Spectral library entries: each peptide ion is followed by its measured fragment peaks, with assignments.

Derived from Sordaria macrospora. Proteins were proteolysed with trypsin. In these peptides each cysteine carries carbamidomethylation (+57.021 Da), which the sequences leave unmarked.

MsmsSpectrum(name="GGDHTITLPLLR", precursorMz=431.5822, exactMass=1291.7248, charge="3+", data={110.07: (2, "H immonium"), 129.10: 2, 158.09: (1, "y1-NH3+"), 175.12: (9, "y1+"), 183.15: (6, "internal LP-CO"), 187.14: (4, "internal TI-CO"), 211.14: (6, "internal LP"), 215.14: (1, "internal TI"), 233.16: 1, 239.15: 3, 268.63: 1, 271.18: (3, "y2-NH3+"), 277.14: 3, 288.20: (8, "y2+"), 311.17: 1, 327.66: 1, 339.14: (2, "a4+"), 341.66: (1, "b7++"), 366.69: 2, 367.14: (3, "b4+"), 401.29: (16, "y3+"), 440.19: (1, "a5+"), 450.17: (3, "b5-H2O+"), 468.18: (6, "b5+"), 480.33: (2, "y4-H2O+"), 481.31: (4, "y4-NH3+"), 498.34: (100, "y4+"), 518.24: 1, 535.26: 1, 536.25: 2, 551.22: 2, 553.27: (3, "a6+"), 558.29: 2, 563.26: (5, "b6-H2O+"), 569.23: 1, 581.27: (4, "b6+"), 611.43: (3, "y5+"), 620.28: 1, 636.31: 4, 638.29: 2, 646.29: 6, 654.32: (2, "a7+"), 664.30: (23, "b7-H2O+"), 682.31: (12, "b7+"), 712.47: (1, "y6+"), 749.40: 3, 777.39: (4, "b8-H2O+"), 795.40: (2, "b8+")})
Confidence in the match: 99%

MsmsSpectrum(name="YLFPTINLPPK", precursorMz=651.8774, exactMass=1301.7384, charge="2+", data={101.07: 3, 105.85: 2, 110.07: 7, 118.69: 2, 120.08: (51, "F immonium"), 126.45: 4, 126.46: 3, 126.48: 4, 129.10: (11, "y1-H2O+"), 130.07: 3, 130.09: (2, "y1-NH3+"), 132.10: 8, 136.08: (56, "Y immonium"), 141.10: 3, 147.11: (4, "y1+"), 159.09: 10, 169.13: 4, 171.11: 5, 171.15: 8, 175.12: 7, 183.11: 2, 183.15: 3, 187.14: 2, 196.52: 15, 197.13: 6, 199.14: 3, 201.12: 6, 217.13: 3, 226.12: 3, 226.15: (3, "y2-H2O+"), 229.12: 2, 233.13: 16, 244.17: (12, "y2+"), 249.16: (100, "a2+"), 261.13: 4, 268.17: 4, 275.66: 3, 277.15: (58, "b2+"), 279.13: 10, 301.84: 4, 311.14: 3, 326.17: 4, 341.22: (58, "y3+"), 426.24: (13, "internal PTIN"), 440.27: (35, "y8++"), 539.32: 7, 568.34: (5, "y5+"), 619.36: 25, 643.39: 4, 660.53: 4, 681.43: (12, "y6+"), 686.39: 5, 704.38: 6, 732.44: 5, 742.46: 7, 782.48: (18, "y7+"), 803.48: 7, 856.55: 5, 879.53: (77, "y8+"), 904.52: 12, 913.56: 22, 1026.60: (31, "y9+"), 1042.60: 17, 1104.63: 18})
Confidence in the match: 99%